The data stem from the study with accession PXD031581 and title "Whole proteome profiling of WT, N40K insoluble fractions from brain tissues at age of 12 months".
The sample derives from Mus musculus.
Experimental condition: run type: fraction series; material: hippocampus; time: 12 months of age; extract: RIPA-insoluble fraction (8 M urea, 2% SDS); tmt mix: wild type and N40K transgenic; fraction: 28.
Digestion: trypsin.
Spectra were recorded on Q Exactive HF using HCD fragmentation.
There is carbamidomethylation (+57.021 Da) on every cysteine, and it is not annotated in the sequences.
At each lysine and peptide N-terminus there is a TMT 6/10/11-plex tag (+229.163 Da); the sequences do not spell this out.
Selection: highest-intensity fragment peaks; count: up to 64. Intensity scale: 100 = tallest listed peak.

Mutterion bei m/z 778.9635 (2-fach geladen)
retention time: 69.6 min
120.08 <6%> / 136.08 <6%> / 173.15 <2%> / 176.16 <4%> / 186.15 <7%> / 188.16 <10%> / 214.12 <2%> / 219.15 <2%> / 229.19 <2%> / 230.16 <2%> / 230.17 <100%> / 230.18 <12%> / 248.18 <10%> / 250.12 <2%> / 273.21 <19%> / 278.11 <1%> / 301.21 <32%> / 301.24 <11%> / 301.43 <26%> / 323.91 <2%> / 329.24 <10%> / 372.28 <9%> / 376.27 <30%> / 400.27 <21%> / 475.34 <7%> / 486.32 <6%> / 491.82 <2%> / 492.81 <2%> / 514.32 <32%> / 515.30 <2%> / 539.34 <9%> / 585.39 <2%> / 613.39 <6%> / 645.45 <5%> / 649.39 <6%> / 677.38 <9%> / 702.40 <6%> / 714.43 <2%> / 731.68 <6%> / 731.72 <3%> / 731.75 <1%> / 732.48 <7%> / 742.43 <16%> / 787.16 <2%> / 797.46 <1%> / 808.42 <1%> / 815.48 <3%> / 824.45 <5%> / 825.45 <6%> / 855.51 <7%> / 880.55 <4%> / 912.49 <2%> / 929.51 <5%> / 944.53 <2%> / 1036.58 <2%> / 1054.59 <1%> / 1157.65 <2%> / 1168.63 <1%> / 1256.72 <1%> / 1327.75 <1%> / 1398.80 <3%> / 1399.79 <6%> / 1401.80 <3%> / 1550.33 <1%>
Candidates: {"VANVELYYK": "fairly confident"}
Theoretical neutral mass: 1555.9016 Da; Intensity explained: 54%; Cleavages seen: 8 of 8; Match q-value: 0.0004; Residues whose order the peaks leave open: none
Identified fragments:
m/z 230.17: cleaved tag
m/z 514.32: b3
m/z 376.27: y1
m/z 400.27: b2
m/z 742.43: b5
m/z 301.24: a1
m/z 329.24: b1
m/z 539.34: y2
m/z 372.28: a2
m/z 855.51: b6
m/z 486.32: a3
m/z 702.40: y3
m/z 613.39: b4
m/z 136.08: imm(Y)
m/z 815.48: y4
m/z 585.39: a4
m/z 714.43: a5
m/z 944.53: y5